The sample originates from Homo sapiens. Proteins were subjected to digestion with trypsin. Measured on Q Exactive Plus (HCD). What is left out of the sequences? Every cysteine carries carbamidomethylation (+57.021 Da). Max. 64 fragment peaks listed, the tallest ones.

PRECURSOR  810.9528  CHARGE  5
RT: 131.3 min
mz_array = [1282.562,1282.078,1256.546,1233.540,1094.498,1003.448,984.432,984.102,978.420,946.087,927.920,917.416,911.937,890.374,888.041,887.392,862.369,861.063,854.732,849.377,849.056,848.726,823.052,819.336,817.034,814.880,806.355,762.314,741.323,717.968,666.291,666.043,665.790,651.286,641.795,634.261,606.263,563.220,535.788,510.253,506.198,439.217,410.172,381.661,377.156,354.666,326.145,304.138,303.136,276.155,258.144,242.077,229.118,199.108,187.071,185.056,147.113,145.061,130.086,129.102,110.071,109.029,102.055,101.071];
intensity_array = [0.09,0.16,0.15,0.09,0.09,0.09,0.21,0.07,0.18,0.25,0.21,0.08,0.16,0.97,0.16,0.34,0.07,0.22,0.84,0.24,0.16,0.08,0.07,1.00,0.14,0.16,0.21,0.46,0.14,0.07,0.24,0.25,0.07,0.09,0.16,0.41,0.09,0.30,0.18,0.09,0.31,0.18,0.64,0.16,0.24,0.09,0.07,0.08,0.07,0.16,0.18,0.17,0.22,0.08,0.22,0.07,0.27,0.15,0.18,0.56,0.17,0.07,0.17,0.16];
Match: [Gln->pyro-Glu]-QQHEGAQGALDSGEPPQCRS[Phospho]PEGEQEDRPGLHAYEK (prob. 80%); else [Gln->pyro-Glu]-QQHEGAQGALDS[Phospho]GEPPQCRSPEGEQEDRPGLHAYEK (prob. 20%)
Measured neutral mass: 4049.728 Da
Identified fragments, taking the likeliest candidate: 147.113: y1; 276.155: y2; 439.217: y3; 510.253: y4; 535.788: y9++; 814.880: y14++; 887.392: y22+++; 978.420: y25+++; 377.156: b3; 506.198: b4; 563.220: b5; 634.261: b6; 762.314: b7; 381.661: b7++; 819.336: b8; 410.172: b8++; 890.374: b9; 1003.448: b10; 129.102: y1-H2O; 130.086: y1-NH3; 258.144: y2-H2O; 606.263: a6; 145.061: internal SG; 187.071: internal EG; 229.118: internal LD; 101.071: imm Q; 102.055: imm E; 110.071: imm H